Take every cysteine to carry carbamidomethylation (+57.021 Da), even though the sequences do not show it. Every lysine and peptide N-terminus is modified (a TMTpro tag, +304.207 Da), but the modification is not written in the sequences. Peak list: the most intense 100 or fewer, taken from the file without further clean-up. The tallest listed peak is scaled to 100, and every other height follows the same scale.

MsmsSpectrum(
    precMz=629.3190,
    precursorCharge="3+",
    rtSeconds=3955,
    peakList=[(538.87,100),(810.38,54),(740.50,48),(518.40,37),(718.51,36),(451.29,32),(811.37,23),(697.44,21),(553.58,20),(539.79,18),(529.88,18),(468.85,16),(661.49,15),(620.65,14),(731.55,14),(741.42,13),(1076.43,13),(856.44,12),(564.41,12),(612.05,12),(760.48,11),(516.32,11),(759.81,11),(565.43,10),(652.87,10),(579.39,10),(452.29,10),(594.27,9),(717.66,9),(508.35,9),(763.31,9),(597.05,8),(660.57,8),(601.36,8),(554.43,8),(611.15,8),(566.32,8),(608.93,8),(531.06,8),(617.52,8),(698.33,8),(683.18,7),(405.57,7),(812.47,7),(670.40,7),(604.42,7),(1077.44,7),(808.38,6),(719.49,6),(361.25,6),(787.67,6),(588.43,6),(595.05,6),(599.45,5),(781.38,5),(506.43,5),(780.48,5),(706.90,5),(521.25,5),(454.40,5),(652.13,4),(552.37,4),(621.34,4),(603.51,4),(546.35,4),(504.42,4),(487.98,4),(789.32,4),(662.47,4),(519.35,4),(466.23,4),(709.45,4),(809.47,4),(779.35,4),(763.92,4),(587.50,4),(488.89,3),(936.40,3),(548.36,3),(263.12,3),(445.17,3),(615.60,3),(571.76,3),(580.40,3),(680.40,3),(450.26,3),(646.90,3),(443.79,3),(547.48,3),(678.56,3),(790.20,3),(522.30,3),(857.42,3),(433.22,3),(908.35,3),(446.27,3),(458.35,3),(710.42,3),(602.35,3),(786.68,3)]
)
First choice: NYDIPAEM[Oxidation]TGLWR (good)
Modified residues: oxidation on M8; Molecular formula: C78[13C]7H129N19[15N]2O25S; Monoisotopic mass: 1884.9365 Da; Mass error: -0.7 ppm; Intensity explained: 30%; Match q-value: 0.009; Order taken from the database: N1-Y2, P5-A6, M8-L11
Assigned peaks: 361.25 y2; 529.88 y9-H2O 2+; 538.87 y9 2+; 652.87 y11 2+; 697.44 b3; 698.33 b3 M+1; 763.31 b11 2+; 779.35 y6; 810.38 b4; 811.37 b4 M+1; 856.44 b12 2+; 908.35 y7; 1076.43 y9; 1077.44 y9 M+1

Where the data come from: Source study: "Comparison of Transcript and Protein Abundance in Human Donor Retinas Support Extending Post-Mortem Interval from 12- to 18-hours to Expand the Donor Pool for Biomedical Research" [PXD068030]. Biological source: Homo sapiens. Proteins were digested with trypsin. Instrument = Orbitrap Eclipse; fragmentation = CID. Fragments were measured at unit resolution, so match them within 0.5 m/z.